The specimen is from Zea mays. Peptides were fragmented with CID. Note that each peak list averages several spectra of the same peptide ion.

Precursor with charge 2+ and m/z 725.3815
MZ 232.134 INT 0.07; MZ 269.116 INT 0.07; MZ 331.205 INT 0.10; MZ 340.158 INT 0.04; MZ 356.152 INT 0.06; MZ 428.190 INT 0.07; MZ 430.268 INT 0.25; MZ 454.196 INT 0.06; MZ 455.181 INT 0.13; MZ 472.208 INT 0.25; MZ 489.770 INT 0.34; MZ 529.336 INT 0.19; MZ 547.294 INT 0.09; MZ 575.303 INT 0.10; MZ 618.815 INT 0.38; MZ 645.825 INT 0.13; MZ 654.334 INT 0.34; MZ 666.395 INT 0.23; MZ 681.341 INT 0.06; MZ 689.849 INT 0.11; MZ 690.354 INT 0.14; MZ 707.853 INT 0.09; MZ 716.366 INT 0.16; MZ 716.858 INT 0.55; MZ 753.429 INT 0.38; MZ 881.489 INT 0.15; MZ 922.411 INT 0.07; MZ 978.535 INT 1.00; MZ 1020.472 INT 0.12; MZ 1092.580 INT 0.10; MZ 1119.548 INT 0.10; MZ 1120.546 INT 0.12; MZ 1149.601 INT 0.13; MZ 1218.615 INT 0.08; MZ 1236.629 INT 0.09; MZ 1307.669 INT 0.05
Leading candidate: AAASGNPQSHVVVGR - almost certain
Elemental formula: C60H100N22O20
Monoisotopic mass: 1448.7484 Da
Fragment assignments:
ion	m/z
y2	232.134
y3	331.205
y4	430.268
y5	529.336
y6	666.395
y7	753.429
y8	881.489
y9	978.535
y9++	489.770
y10	1092.580
y11	1149.601
y11++	575.303
y12	1236.629
y12++	618.815
y13	1307.669
y13++	654.334
y14++	689.849
b6	472.208
b11	1020.472
b12	1119.548
b13	1218.615
y13-NH3++	645.825
y14-NH3++	681.341
b5-H2O	340.158
b6-H2O	454.196
b6-NH3	455.181
precursor-H2O++	716.366
precursor-NH3++	716.858
internal-GNP	269.116
internal-SGNP	356.152
y14++ 13C	690.354
b12 13C	1120.546